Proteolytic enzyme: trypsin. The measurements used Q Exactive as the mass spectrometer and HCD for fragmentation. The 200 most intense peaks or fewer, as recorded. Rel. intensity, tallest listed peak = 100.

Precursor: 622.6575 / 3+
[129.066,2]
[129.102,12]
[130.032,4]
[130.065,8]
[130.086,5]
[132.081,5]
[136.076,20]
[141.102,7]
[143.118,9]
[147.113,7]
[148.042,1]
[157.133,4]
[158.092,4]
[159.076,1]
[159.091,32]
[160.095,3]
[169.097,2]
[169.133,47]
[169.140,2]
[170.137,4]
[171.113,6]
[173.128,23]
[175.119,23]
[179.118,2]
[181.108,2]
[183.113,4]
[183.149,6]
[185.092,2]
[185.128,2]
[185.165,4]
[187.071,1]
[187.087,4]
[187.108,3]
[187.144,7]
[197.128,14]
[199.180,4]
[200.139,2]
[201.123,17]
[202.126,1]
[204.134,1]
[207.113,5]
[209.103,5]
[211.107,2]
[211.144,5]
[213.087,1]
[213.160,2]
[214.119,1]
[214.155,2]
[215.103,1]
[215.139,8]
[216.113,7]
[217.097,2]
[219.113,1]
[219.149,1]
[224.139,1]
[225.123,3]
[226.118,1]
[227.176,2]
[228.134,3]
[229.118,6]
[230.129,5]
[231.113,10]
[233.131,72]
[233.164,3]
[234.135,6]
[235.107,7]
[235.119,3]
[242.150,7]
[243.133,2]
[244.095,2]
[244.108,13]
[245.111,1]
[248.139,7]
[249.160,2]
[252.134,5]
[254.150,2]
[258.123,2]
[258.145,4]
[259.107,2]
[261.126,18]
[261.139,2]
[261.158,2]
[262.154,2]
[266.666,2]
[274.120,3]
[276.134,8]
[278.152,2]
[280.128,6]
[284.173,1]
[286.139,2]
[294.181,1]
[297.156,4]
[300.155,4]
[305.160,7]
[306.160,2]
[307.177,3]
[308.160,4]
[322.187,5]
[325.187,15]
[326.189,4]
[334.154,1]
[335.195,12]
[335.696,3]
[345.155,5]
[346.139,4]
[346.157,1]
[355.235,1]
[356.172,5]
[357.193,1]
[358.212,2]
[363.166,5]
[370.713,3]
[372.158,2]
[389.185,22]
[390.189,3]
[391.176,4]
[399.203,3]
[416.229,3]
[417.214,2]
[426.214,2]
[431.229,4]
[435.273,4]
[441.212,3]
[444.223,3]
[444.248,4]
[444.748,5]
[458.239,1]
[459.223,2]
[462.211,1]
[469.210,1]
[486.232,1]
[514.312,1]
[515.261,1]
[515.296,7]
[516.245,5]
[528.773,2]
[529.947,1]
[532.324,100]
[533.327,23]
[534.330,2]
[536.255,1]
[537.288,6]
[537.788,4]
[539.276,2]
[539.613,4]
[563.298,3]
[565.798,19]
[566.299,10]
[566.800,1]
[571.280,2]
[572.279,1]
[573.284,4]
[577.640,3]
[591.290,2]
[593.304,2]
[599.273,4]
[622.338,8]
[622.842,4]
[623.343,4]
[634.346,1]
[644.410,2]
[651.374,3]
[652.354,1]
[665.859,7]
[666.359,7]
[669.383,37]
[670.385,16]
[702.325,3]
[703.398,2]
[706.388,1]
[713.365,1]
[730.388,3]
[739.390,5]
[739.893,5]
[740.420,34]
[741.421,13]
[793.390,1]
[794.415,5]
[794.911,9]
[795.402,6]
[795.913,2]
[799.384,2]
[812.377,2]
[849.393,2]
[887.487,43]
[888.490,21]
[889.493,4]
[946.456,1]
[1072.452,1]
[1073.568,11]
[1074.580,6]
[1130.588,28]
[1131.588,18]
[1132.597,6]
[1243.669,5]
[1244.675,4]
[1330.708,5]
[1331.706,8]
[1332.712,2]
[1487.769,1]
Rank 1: M[Oxidation]LQFSLGWFAHPIFR (very high)
Modifications: oxidation on M1; Elemental formula: C91H128N22O19S; Theoretical neutral mass: 1864.9447 Da; Precursor error: +3.2 ppm; Matched intensity: 71%; Cleavages seen: 13 of 14; Observed mass: 1864.951 Da; Residues the ladder does not order: M1-L2
Fragment assignments: 532.324 y4 | 233.131 a2 | 887.487 y7 | 669.383 y5 | 740.420 y6 | 159.091 immonium W | 1130.588 y9 | 533.327 y4 isotope | 175.119 y1 | 173.128 internal SL-CO | 389.185 b3 | 888.490 y7 isotope | 565.798 y9++ | 261.126 b2 | 1131.588 y9 isotope | 201.123 internal SL | 670.385 y5 isotope | 325.187 b3-CH4SO | 197.128 b2-CH4SO | 741.421 y6 isotope | 244.108 internal GW | 335.195 y5++ | 1073.568 y8 | 566.299 y9++ isotope | 143.118 internal LG-CO | 794.911 y13-NH3++ | 276.134 internal QF | 1331.706 y11 isotope | 666.359 y11++ isotope | 235.107 internal FS | 216.113 internal GW-CO | 248.139 internal QF-CO | 242.150 internal LQ | 515.296 y4-NH3 | 305.160 y2-NH3 | 665.859 y11++ | 537.288 y8++ | 1132.597 y9 2nd isotope | 1074.580 y8 isotope | 183.149 internal PI-CO | 234.135 a2 isotope | 171.113 internal LG | 322.187 y2 | 794.415 y13-H2O++ | 739.893 y12++ isotope | 739.390 y12++ | 207.113 internal FS-CO | 211.144 internal PI | 363.166 internal QFS | 356.172 internal FAH | 1243.669 y10 | 444.748 y7++ isotope | 345.155 internal QFS-H2O | 209.103 internal AH | 1330.708 y11 | 444.248 y7++ | 889.493 y7 2nd isotope | 326.189 b3-CH4SO isotope | 391.176 internal GWF | 537.788 y8++ isotope | 183.113 internal SL-H2O | 258.145 internal SLG | 435.273 y3 | 1244.675 y10 isotope | 158.092 y1-NH3 | 370.713 y6++ | 390.189 b3 isotope | 235.119 internal HP | 160.095 immonium W isotope | 335.696 y5++ isotope | 233.164 internal IF-CO | 444.223 internal SLGW | 730.388 y12-H2O++ | 358.212 internal PIF | 528.773 y8-NH3++ | 261.158 internal IF | 217.097 internal FS-H2O | 266.666 y4++ | 214.155 internal LQ-CO | 534.330 y4 2nd isotope | 372.158 b3-NH3 | 181.108 internal AH-CO | 1332.712 y11 2nd isotope | 306.160 internal WF-CO | 219.113 internal FA | 462.211 internal GWFA | 514.312 y4-H2O | 334.154 internal WF | 566.800 y9++ 2nd isotope | 536.255 b4 | 346.157 internal QFS-H2O isotope | 245.111 internal GW isotope | 793.390 b7 | 652.354 y5-NH3 | 202.126 internal SL isotope | 357.193 internal LGW